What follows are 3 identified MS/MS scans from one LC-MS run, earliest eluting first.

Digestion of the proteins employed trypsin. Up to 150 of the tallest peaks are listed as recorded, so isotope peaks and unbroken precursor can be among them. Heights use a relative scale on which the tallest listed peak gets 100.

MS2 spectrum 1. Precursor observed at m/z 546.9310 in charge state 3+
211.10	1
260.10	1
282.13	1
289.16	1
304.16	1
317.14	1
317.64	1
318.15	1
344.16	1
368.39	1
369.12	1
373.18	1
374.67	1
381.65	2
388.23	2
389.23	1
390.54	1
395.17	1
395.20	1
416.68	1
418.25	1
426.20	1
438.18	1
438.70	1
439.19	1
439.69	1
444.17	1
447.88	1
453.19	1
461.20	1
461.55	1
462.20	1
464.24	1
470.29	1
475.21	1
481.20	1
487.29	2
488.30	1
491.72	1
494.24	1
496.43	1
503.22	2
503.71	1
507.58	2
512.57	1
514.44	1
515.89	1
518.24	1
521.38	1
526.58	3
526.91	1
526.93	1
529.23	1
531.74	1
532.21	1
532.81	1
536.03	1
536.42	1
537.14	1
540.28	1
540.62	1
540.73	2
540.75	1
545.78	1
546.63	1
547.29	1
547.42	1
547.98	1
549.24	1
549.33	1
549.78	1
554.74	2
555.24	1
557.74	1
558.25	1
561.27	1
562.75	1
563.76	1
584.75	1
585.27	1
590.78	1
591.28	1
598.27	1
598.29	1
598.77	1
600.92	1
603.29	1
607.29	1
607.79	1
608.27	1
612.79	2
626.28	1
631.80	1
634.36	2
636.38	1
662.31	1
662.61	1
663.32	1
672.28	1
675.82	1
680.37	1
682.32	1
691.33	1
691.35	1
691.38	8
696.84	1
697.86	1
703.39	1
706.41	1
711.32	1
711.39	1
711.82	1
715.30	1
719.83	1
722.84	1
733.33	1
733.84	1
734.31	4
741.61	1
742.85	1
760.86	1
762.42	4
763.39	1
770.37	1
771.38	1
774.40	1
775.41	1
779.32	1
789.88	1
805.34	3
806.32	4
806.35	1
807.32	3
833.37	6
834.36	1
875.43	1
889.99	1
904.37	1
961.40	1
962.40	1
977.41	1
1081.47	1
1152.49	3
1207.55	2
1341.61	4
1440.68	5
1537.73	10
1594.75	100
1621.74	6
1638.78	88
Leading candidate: TPVQVNEAAGFVVNR with a calcium ion in place of two protons (+37.947 Da); the site is not settled, 90%
Measured neutral mass: 1637.771 Da
Labelled peaks: y2 = 289.16 | y3 = 388.23 | y3 iso1 = 389.23 | y12^3 = 447.88 | y9-18^2 = 491.72 | y10-17^2 = 549.24 | y10^2 = 557.74 | y10^2 iso1 = 558.25 | y11^2 = 607.29 | y11^2 iso1 = 607.79 | y5 = 634.36 | y12-18^2 = 662.31 | y6 = 691.38 | y14-17^2 = 760.86 | y7 = 762.42 | b7 = 806.32 | b7 iso1 = 807.32 | b11 = 1152.49 | y12 = 1341.61 | y13 = 1440.68 | y14 = 1537.73 | p = 1638.78

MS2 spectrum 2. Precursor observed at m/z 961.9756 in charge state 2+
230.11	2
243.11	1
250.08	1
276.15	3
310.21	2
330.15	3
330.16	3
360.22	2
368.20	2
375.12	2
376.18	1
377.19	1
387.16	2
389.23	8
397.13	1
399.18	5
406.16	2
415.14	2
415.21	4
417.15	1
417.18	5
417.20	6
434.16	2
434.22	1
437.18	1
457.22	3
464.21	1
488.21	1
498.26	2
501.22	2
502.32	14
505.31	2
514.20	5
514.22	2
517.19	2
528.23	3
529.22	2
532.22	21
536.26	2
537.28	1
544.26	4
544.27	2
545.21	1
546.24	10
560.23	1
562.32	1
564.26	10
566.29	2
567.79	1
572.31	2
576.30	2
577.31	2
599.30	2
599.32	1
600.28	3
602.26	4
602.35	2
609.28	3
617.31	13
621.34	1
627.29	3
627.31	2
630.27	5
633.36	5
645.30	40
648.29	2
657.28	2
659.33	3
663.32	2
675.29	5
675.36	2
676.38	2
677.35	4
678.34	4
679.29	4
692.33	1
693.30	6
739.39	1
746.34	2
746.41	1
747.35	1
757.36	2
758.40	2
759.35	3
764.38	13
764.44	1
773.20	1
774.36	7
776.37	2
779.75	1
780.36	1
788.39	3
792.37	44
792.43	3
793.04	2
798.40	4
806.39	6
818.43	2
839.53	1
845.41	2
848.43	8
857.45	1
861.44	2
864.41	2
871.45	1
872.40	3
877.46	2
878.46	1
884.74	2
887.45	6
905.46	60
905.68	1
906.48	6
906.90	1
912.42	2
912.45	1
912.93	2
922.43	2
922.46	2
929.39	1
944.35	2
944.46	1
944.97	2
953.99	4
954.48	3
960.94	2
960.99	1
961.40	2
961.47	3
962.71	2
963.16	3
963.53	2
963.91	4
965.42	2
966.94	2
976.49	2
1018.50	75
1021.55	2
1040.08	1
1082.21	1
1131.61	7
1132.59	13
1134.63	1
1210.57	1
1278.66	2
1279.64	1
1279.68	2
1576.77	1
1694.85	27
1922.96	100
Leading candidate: VETSDLFLPQC(+57.02)MLLEK, 99%
PTMs: carbamidomethylation on C11
Mass error: -8.5 ppm
Explained intensity: 63%
Cleavages seen: 11 of 15
Measured neutral mass: 1921.937 Da
Labelled peaks: b3 = 330.16 | DLF internal = 376.18 | y3 = 389.23 | b4-18 = 399.18 | b4 = 417.20 | y4 = 502.32 | b5-18 = 514.22 | PQC(+57.02)M internal = 517.19 | b5 = 532.22 | y9^2 = 566.29 | a6 = 617.31 | b6-18 = 627.29 | PQC(+57.02)ML internal = 630.27 | y5 = 633.36 | b6 = 645.30 | a7 = 764.38 | b7-18 = 774.36 | y6-17 = 776.37 | y13-18^2 = 788.39 | b7 = 792.37 | a8 = 877.46 | a8 iso1 = 878.46 | b8-18 = 887.45 | b8 = 905.46 | y15^2 = 912.45 | y8 = 1018.50 | y9 = 1131.61 | y10 = 1278.66 | y10 iso1 = 1279.68 | y13-17 = 1576.77 | y14 = 1694.85 | p = 1922.96

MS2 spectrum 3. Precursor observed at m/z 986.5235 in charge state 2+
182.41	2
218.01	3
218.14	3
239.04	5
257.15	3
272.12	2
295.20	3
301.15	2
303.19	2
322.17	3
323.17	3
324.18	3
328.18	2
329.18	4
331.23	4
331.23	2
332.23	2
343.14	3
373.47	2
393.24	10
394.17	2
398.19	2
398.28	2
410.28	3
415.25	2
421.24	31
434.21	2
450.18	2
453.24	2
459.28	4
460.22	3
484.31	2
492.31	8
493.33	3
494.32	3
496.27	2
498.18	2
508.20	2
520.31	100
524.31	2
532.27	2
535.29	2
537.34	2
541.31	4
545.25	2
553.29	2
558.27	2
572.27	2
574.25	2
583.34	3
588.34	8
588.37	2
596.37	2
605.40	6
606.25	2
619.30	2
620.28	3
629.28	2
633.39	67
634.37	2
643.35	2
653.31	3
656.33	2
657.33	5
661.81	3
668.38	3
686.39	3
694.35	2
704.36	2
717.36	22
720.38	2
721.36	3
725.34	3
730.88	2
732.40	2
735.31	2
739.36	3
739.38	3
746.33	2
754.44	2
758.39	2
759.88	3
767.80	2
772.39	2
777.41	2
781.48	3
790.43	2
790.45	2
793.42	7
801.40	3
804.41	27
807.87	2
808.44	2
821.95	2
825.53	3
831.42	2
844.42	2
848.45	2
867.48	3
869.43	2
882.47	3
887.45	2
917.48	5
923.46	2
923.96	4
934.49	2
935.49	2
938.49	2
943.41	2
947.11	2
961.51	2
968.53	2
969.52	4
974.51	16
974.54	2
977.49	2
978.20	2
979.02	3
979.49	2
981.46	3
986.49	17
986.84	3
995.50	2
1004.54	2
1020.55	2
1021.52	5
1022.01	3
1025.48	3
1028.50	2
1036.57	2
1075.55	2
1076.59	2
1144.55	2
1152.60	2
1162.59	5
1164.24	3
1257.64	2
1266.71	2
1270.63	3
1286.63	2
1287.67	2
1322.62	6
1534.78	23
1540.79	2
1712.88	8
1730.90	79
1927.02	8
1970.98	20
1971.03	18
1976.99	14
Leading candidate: QIPVVLC(+57.02)STGLSQ(+0.98)EQLAK, 98%
PTMs: carbamidomethylation on C7 and deamidation on Q13
Mass error: -1.1 ppm
Explained intensity: 48%
Cleavages seen: 11 of 17
Measured neutral mass: 1971.032 Da
Labelled peaks: y3 = 331.23 | b4-17 = 421.24 | VLC(+57.02)S internal = 460.22 | b5-17 = 520.31 | b5 = 537.34 | y5 = 588.34 | b6-17 = 633.39 | y12^2 = 661.81 | b7-17 = 793.42 | y7 = 804.41 | y8 = 917.48 | y9 = 974.51 | y10 = 1075.55 | y11 = 1162.59 | y12 = 1322.62 | y14 = 1534.78 | y16-18 = 1712.88 | y16 = 1730.90